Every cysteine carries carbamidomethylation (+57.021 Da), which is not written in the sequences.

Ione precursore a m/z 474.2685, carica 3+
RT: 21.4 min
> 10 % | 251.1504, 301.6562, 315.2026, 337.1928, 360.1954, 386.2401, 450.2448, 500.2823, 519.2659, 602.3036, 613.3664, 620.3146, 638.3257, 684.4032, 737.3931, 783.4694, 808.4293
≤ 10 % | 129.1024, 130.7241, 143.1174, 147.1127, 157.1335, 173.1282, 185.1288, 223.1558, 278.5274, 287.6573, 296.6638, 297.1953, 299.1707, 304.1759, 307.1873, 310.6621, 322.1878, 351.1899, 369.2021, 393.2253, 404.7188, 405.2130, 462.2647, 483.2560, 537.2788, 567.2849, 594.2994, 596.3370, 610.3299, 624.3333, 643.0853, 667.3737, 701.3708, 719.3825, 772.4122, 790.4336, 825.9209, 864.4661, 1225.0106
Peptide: HLAAGSTVALNAPAK, 0.99
Calculated mass: 1419.7834 Da | Precursor mass error: +0.2 ppm | Explained intensity: 85% | Bond coverage: 12 of 14 | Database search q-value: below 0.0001 | Source protein: Penicillin-binding protein PbpB (pbpB1, A0A0D8FXR8) | Protein's organism: Ferrimicrobium acidiphilum | Observed mass: 1419.784 Da
Peak assignments: 147.1127 [y1]; 315.2026 [y3]; 386.2401 [y4]; 500.2823 [y5]; 613.3664 [y6]; 307.1873 [y6^2+]; 684.4032 [y7]; 783.4694 [y8]; 251.1504 [b2]; 322.1878 [b3]; 393.2253 [b4]; 450.2448 [b5]; 537.2788 [b6]; 638.3257 [b7]; 737.3931 [b8]; 369.2021 [b8^2+]; 808.4293 [b9]; 404.7188 [b9^2+]; 129.1024 [y1-H2O]; 483.2560 [y5-NH3]; 596.3370 [y6-NH3]; 667.3737 [y7-NH3]; 304.1759 [b3-H2O]; 519.2659 [b6-H2O]; 620.3146 [b7-H2O]; 310.6621 [b7-H2O^2+]; 719.3825 [b8-H2O]; 360.1954 [b8-H2O^2+]; 223.1558 [a2]; 610.3299 [a7]; 157.1335 [int. LA-CO]; 185.1288 [int. LA]; 299.1707 [int. ALN]

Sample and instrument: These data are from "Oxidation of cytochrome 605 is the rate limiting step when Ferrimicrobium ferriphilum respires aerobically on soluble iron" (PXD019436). Taxonomy: Ferrimicrobium acidiphilum DSM 19497. Recorded for this sample: strain: DSM 19497; material: cells. The proteins had been digested by trypsin. Instrument and fragmentation method: Orbitrap Fusion, HCD.